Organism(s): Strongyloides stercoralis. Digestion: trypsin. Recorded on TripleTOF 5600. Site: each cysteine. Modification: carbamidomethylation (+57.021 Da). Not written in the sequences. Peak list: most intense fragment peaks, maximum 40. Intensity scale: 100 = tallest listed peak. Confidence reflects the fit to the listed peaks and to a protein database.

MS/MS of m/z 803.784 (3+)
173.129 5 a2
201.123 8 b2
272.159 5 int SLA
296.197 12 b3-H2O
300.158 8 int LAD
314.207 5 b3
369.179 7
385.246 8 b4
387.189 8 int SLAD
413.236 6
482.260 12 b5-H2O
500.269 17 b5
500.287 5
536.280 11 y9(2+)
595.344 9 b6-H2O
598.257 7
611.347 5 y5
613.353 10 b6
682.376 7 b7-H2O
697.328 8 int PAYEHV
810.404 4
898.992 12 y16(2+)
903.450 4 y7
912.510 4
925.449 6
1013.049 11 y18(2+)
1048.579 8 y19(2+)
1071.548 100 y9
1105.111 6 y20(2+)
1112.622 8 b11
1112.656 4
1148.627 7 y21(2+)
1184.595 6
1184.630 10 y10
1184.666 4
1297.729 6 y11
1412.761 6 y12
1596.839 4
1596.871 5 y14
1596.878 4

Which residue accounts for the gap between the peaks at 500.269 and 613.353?
The difference is 113.084, which corresponds to leucine or isoleucine (L/I), residue mass 113.084.

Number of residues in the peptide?
Residue count: 22.

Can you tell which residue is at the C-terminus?
That is lysine (K).

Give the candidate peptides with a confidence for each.
ISLADISIALDLLPAYEHVLDK
Assignment confidence: near certain
Other candidates: none close

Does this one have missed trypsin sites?
No, none.